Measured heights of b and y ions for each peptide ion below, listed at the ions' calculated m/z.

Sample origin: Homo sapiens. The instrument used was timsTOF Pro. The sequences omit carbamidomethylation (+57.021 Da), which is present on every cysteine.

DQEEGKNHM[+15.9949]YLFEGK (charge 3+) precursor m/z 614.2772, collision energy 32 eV
[
• mz=244.09 int=28 annotation=b(2)+
• mz=333.18 int=40 annotation=y(3)+
• mz=469.70 int=39 annotation=b(8)++
• mz=480.25 int=60 annotation=y(4)+
• mz=502.18 int=55 annotation=b(4)+
• mz=520.75 int=32 annotation=y(8)++
• mz=543.22 int=27 annotation=b(9)++
• mz=593.33 int=21 annotation=y(5)+
• mz=624.75 int=9 annotation=b(10)++
• mz=641.82 int=13 annotation=y(10)++
• mz=670.33 int=63 annotation=y(11)++
• mz=734.85 int=27 annotation=y(12)++
• mz=756.39 int=16 annotation=y(6)+
• mz=799.37 int=100 annotation=y(13)++
• mz=801.34 int=7 annotation=b(7)+
• mz=819.35 int=50 annotation=b(13)++
• mz=903.43 int=23 annotation=y(7)+
• mz=938.40 int=19 annotation=b(8)+
• mz=1154.53 int=23 annotation=y(9)+
]

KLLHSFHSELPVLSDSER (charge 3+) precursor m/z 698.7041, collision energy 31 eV
[
• mz=242.19 int=58 annotation=b(2)+
• mz=432.25 int=55 annotation=b(7)++
• mz=451.73 int=82 annotation=y(8)++
• mz=475.76 int=100 annotation=b(8)++
• mz=506.22 int=30 annotation=y(4)+
• mz=508.27 int=92 annotation=y(9)++
• mz=540.29 int=85 annotation=b(9)++
• mz=593.25 int=35 annotation=y(5)+
• mz=596.83 int=65 annotation=b(10)++
• mz=645.35 int=86 annotation=b(11)++
• mz=694.89 int=64 annotation=b(12)++
• mz=706.34 int=70 annotation=y(6)+
• mz=726.43 int=45 annotation=b(6)+
• mz=751.43 int=90 annotation=b(13)++
• mz=801.89 int=51 annotation=y(14)++
• mz=805.41 int=56 annotation=y(7)+
• mz=870.42 int=34 annotation=y(15)++
• mz=902.46 int=41 annotation=y(8)+
• mz=926.96 int=48 annotation=y(16)++
• mz=1192.65 int=47 annotation=b(10)+
]

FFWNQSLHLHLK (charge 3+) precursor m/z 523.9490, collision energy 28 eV
[
• mz=260.20 int=69 annotation=y(2)+
• mz=295.14 int=46 annotation=b(2)+
• mz=380.75 int=82 annotation=y(6)++
• mz=397.26 int=73 annotation=y(3)+
• mz=488.29 int=78 annotation=y(8)++
• mz=510.34 int=100 annotation=y(4)+
• mz=545.31 int=59 annotation=y(9)++
• mz=638.35 int=62 annotation=y(10)++
• mz=647.40 int=61 annotation=y(5)+
• mz=711.89 int=69 annotation=y(11)++
• mz=712.37 int=52 annotation=b(11)++
• mz=760.48 int=62 annotation=y(6)+
• mz=847.51 int=45 annotation=y(7)+
• mz=975.57 int=26 annotation=y(8)+
• mz=1089.62 int=36 annotation=y(9)+
]

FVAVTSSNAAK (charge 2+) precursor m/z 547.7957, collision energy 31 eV
[
• mz=218.15 int=7 annotation=y(2)+
• mz=247.14 int=31 annotation=b(2)+
• mz=289.19 int=8 annotation=y(3)+
• mz=318.18 int=15 annotation=b(3)+
• mz=403.23 int=13 annotation=y(4)+
• mz=417.25 int=4 annotation=b(4)+
• mz=490.26 int=20 annotation=y(5)+
• mz=577.29 int=33 annotation=y(6)+
• mz=678.34 int=72 annotation=y(7)+
• mz=692.36 int=4 annotation=b(7)+
• mz=777.41 int=24 annotation=y(8)+
• mz=848.45 int=100 annotation=y(9)+
• mz=947.52 int=6 annotation=y(10)+
]

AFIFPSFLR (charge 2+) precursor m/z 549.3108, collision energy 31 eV
[
• mz=219.11 int=42 annotation=b(2)+
• mz=332.20 int=23 annotation=b(3)+
• mz=435.27 int=14 annotation=y(3)+
• mz=522.30 int=26 annotation=y(4)+
• mz=619.36 int=100 annotation=y(5)+
• mz=766.42 int=61 annotation=y(6)+
• mz=879.51 int=34 annotation=y(7)+
• mz=1026.58 int=23 annotation=y(8)+
]

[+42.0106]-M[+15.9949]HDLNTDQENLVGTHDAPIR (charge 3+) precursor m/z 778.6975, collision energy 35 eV
[
• mz=327.11 int=75 annotation=b(2)+
• mz=354.69 int=100 annotation=y(6)++
• mz=385.26 int=22 annotation=y(3)+
• mz=405.22 int=85 annotation=y(7)++
• mz=433.73 int=60 annotation=y(8)++
• mz=442.14 int=52 annotation=b(3)+
• mz=456.29 int=29 annotation=y(4)+
• mz=483.26 int=49 annotation=y(9)++
• mz=539.80 int=60 annotation=y(10)++
• mz=555.22 int=48 annotation=b(4)+
• mz=571.32 int=10 annotation=y(5)+
• mz=596.83 int=83 annotation=y(11)++
• mz=661.35 int=64 annotation=y(12)++
• mz=669.27 int=50 annotation=b(5)+
• mz=685.29 int=43 annotation=b(11)++
• mz=708.38 int=23 annotation=y(6)+
• mz=725.38 int=34 annotation=y(13)++
• mz=809.43 int=37 annotation=y(7)+
• mz=833.41 int=91 annotation=y(15)++
• mz=866.45 int=68 annotation=y(8)+
• mz=885.34 int=58 annotation=b(7)+
• mz=890.43 int=39 annotation=y(16)++
• mz=939.90 int=72 annotation=b(16)++
• mz=946.98 int=39 annotation=y(17)++
• mz=965.52 int=33 annotation=y(9)+
• mz=975.42 int=64 annotation=b(17)++
• mz=1004.49 int=60 annotation=y(18)++
• mz=1013.40 int=21 annotation=b(8)+
• mz=1073.02 int=45 annotation=y(19)++
• mz=1078.60 int=24 annotation=y(10)+
• mz=1142.44 int=28 annotation=b(9)+
• mz=1256.48 int=62 annotation=b(10)+
• mz=1321.69 int=21 annotation=y(12)+
]

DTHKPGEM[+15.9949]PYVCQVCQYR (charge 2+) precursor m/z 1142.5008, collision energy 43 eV
[
• mz=354.14 int=100 annotation=b(3)+
• mz=482.24 int=40 annotation=b(4)+
• mz=626.27 int=26 annotation=y(4)+
• mz=725.34 int=32 annotation=y(5)+
• mz=912.39 int=28 annotation=b(8)+
• mz=1013.43 int=8 annotation=y(7)+
• mz=1372.61 int=42 annotation=y(10)+
]

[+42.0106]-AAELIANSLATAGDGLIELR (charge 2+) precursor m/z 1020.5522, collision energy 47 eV
[
• mz=288.20 int=25 annotation=y(2)+
• mz=314.13 int=100 annotation=b(3)+
• mz=417.25 int=56 annotation=y(3)+
• mz=427.22 int=40 annotation=b(4)+
• mz=540.30 int=66 annotation=b(5)+
• mz=611.34 int=76 annotation=b(6)+
• mz=700.44 int=10 annotation=y(6)+
• mz=725.38 int=10 annotation=b(7)+
• mz=812.41 int=64 annotation=b(8)+
• mz=872.48 int=24 annotation=y(8)+
• mz=943.52 int=11 annotation=y(9)+
• mz=996.54 int=59 annotation=b(10)+
• mz=1044.57 int=11 annotation=y(10)+
• mz=1115.61 int=31 annotation=y(11)+
• mz=1168.62 int=39 annotation=b(12)+
• mz=1315.72 int=43 annotation=y(13)+
• mz=1429.76 int=23 annotation=y(14)+
• mz=1500.80 int=10 annotation=y(15)+
]

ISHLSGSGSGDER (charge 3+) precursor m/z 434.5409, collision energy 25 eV
[
• mz=304.16 int=34 annotation=y(2)+
• mz=338.18 int=33 annotation=b(3)+
• mz=419.19 int=29 annotation=y(3)+
• mz=451.27 int=9 annotation=b(4)+
• mz=476.21 int=100 annotation=y(4)+
• mz=538.30 int=9 annotation=b(5)+
• mz=551.25 int=21 annotation=y(11)++
• mz=563.24 int=63 annotation=y(5)+
• mz=564.25 int=20 annotation=b(12)++
• mz=594.77 int=24 annotation=y(12)++
• mz=595.32 int=56 annotation=b(6)+
• mz=620.26 int=28 annotation=y(6)+
• mz=682.35 int=24 annotation=b(7)+
• mz=707.30 int=22 annotation=y(7)+
• mz=739.37 int=26 annotation=b(8)+
• mz=851.35 int=9 annotation=y(9)+
• mz=964.43 int=22 annotation=y(10)+
]

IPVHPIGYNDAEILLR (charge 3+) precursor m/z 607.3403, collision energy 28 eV
[
• mz=288.20 int=44 annotation=y(2)+
• mz=401.29 int=55 annotation=y(3)+
• mz=447.27 int=37 annotation=b(4)+
• mz=496.27 int=49 annotation=b(9)++
• mz=514.37 int=39 annotation=y(4)+
• mz=553.79 int=37 annotation=b(10)++
• mz=553.80 int=100 annotation=y(9)++
• mz=643.41 int=36 annotation=y(5)+
• mz=653.82 int=35 annotation=b(12)++
• mz=657.41 int=34 annotation=b(6)+
• mz=687.37 int=46 annotation=y(12)++
• mz=710.37 int=46 annotation=b(13)++
• mz=714.43 int=17 annotation=b(7)+
• mz=714.45 int=62 annotation=y(6)+
• mz=755.90 int=30 annotation=y(13)++
• mz=829.48 int=15 annotation=y(7)+
• mz=853.96 int=21 annotation=y(15)++
• mz=877.49 int=15 annotation=b(8)+
• mz=943.52 int=17 annotation=y(8)+
• mz=1106.56 int=34 annotation=b(10)+
• mz=1106.58 int=28 annotation=y(9)+
• mz=1306.64 int=24 annotation=b(12)+
• mz=1373.74 int=13 annotation=y(12)+
]

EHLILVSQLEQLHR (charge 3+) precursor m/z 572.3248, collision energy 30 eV
[
• mz=267.11 int=52 annotation=b(2)+
• mz=277.16 int=23 annotation=y(4)++
• mz=312.18 int=46 annotation=y(2)+
• mz=353.22 int=22 annotation=b(6)++
• mz=380.19 int=80 annotation=b(3)+
• mz=396.73 int=10 annotation=b(7)++
• mz=398.23 int=28 annotation=y(6)++
• mz=425.26 int=31 annotation=y(3)+
• mz=462.26 int=9 annotation=y(7)++
• mz=493.28 int=88 annotation=b(4)+
• mz=505.77 int=24 annotation=y(8)++
• mz=517.31 int=11 annotation=b(9)++
• mz=553.32 int=62 annotation=y(4)+
• mz=555.31 int=41 annotation=y(9)++
• mz=606.36 int=87 annotation=b(5)+
• mz=611.85 int=20 annotation=y(10)++
• mz=668.39 int=77 annotation=y(11)++
• mz=682.36 int=100 annotation=y(5)+
• mz=705.43 int=26 annotation=b(6)+
• mz=724.93 int=18 annotation=y(12)++
• mz=770.93 int=18 annotation=b(13)++
• mz=792.46 int=11 annotation=b(7)+
• mz=793.46 int=18 annotation=y(13)++
• mz=795.45 int=52 annotation=y(6)+
• mz=920.52 int=30 annotation=b(8)+
• mz=923.51 int=13 annotation=y(7)+
• mz=1010.54 int=8 annotation=y(8)+
• mz=1109.61 int=7 annotation=y(9)+
• mz=1222.69 int=8 annotation=y(10)+
]